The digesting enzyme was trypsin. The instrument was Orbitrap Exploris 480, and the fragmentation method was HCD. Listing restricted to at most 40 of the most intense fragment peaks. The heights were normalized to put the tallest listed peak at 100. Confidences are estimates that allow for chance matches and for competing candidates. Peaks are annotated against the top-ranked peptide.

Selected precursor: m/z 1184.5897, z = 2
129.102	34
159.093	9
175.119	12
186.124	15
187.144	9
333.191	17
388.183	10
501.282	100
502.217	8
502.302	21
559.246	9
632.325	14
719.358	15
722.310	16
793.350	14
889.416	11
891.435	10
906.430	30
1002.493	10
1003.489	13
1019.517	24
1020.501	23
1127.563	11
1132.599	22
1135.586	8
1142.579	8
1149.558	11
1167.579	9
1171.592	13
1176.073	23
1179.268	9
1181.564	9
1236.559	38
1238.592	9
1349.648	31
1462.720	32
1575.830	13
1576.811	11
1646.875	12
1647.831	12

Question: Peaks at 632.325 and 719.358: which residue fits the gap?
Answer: Spacing 87.033 -> serine (S), residue mass 87.032.

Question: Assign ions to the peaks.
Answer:
| m/z | ion |
|---|---|
| 333.191 | y2 |
| 501.282 | y4 |
| 632.325 | y5 |
| 719.358 | y6 |
| 891.435 | y8 |
| 1020.501 | y9 |
| 1236.559 | y11 |
| 1349.648 | y12 |
| 1462.720 | y13 |
| 1575.830 | y14 |
| 1646.875 | y15 |
| 388.183 | b4 |
| 502.217 | b5 |
| 559.246 | b6 |
| 722.310 | b7 |
| 793.350 | b8 |
| 906.430 | b9 |
| 1019.517 | b10 |
| 1132.599 | b11 |
| 129.102 | y1-18 |
| 889.416 | b9-17 |
| 1002.493 | b10-17 |
| 1176.073 | parent-17^2 |
| 186.124 | int(GK) |
| 159.093 | immonium W |
| 1003.489 | b10-17 13C |

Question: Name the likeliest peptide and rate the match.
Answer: DSGKNGYAIIISEETASMPAWK
Conf.: 90%

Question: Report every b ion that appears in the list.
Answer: b4, b5, b6, b7, b8, b9, b10 and b11.